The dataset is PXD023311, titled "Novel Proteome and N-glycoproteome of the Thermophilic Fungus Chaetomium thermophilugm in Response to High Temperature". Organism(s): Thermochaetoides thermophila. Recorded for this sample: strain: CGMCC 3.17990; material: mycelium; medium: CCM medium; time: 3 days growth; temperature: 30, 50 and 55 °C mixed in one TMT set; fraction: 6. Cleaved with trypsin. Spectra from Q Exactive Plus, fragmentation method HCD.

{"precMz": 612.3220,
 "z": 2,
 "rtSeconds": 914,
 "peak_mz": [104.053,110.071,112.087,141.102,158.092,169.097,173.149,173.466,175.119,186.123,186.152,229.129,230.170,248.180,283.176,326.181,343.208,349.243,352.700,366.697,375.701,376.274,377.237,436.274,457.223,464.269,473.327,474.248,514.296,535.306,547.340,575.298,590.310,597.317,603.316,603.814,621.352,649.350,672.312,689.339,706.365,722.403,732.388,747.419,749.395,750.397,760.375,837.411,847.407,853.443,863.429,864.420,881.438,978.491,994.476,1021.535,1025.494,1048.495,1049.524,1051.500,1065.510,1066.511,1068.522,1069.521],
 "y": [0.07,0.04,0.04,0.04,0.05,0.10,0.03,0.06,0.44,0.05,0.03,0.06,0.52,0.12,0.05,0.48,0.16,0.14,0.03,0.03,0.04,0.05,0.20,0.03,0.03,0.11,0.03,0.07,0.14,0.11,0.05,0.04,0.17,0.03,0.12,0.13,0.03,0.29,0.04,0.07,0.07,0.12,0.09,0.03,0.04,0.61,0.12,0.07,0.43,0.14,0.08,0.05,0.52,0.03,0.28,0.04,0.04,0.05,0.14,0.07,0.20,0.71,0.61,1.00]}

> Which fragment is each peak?
175.119 -> y1, 343.208 -> y3, 474.248 -> y4, 575.298 -> y5, 689.339 -> y6, 760.375 -> y7, 847.407 -> y8, 377.237 -> b1, 464.269 -> b2, 535.306 -> b3, 649.350 -> b4, 750.397 -> b5, 881.438 -> b6, 978.491 -> b7, 1049.524 -> b8, 158.092 -> y1-NH3, 229.129 -> y2-NH3, 326.181 -> y3-NH3, 457.223 -> y4-NH3, 672.312 -> y6-NH3, 732.388 -> b5-H2O, 863.429 -> b6-H2O, 349.243 -> a1, 436.274 -> a2, 621.352 -> a4, 722.403 -> a5, 853.443 -> a6, 1021.535 -> a8, 603.316 -> parent-H2O²⁺, 603.814 -> parent-NH3²⁺, 141.102 -> internal PA-CO, 169.097 -> internal PA, 104.053 -> imm M, 112.087 -> imm R-NH3, 230.170 -> cleaved tag

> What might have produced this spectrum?
[TMT6plex]-FSANTMPAR
Confidence: confident, 99%
Alternatives: n/a

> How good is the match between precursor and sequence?
The error is -3.0 ppm, given a calculated m/z of 612.3238.

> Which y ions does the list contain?
y1, y3, y4, y5, y6, y7 and y8.